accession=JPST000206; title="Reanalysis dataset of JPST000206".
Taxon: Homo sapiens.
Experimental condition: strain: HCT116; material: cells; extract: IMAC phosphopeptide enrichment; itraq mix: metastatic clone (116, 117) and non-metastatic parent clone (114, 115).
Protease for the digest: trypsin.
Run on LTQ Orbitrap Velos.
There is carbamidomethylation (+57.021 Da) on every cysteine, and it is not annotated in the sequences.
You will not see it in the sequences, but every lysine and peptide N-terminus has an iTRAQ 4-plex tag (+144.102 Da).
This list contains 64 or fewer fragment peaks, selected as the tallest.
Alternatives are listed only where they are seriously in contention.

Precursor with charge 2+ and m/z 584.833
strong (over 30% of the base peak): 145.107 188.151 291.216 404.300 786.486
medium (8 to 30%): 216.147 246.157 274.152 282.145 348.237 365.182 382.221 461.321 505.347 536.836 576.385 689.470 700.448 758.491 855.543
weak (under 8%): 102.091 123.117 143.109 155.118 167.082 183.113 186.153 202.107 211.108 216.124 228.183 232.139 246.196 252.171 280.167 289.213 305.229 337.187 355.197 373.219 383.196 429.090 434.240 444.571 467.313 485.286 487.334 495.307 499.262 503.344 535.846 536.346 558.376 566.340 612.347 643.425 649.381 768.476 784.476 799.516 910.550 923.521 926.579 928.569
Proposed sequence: APS(+79.97)IATIK
Confidence: 80%
Also possible: APS(+79.97)LATLK, 20%
Annotated peaks under the best match: 188.151: a1 | 216.147: b1 | 291.216: y1 | 382.221: b3-H3PO4 | 404.300: y2 | 487.334: y3-H2O | 495.307: b4-H3PO4 | 505.347: y3 | 535.846: precursor-H3PO4++ | 536.346: precursor-H3PO4++ 13C | 558.376: y4-H2O | 566.340: b5-H3PO4 | 576.385: y4 | 689.470: y5 | 758.491: y6-H3PO4 | 855.543: y7-H3PO4